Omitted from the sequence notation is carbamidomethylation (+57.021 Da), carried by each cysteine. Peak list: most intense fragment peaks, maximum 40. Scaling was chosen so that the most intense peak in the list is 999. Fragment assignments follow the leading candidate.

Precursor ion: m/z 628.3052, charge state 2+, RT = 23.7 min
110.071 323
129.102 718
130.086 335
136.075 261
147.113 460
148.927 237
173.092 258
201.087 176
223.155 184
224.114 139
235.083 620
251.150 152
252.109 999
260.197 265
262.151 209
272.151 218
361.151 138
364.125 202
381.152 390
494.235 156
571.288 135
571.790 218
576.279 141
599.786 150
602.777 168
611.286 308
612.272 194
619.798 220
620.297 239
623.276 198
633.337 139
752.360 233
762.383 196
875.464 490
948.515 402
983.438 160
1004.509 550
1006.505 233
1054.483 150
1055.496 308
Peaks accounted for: 147.11 y1, 260.20 y2, 633.34 y5, 762.38 y6, 875.46 y7, 1004.51 y8, 571.29 y9^2, 252.11 b2, 381.15 b3, 494.24 b4, 623.28 b5, 129.10 y1-H2O, 130.09 y1-NH3, 235.08 b2-NH3, 364.13 b3-NH3, 224.11 a2, 619.80 p-NH3^2, 110.07 Imm-H, 620.30 p-NH3^2 isotope
Potential peptides:
#1 NHEIEMNQLK | 90%
Modified residues: none; Formula: C52H86N16O18S; Monoisotopic mass: 1254.6027 Da; Mass error: -5.4 ppm; Intensity explained: 60%; Cleavages seen: 7 of 9; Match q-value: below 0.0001; Neutral mass: 1254.596 Da; Stretches of unproven order: M6-Q8

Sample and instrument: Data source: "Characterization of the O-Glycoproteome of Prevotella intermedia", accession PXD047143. Biological source: Prevotella intermedia ATCC 25611 = DSM 20706. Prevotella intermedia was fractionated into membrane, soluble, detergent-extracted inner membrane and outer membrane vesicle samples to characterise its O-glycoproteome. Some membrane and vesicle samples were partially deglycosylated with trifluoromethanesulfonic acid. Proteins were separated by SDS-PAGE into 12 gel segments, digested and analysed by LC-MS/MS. Recorded for this sample: strain: ATCC 25611. Digestion of the proteins employed trypsin. Instrument of acquisition: Orbitrap Fusion Lumos.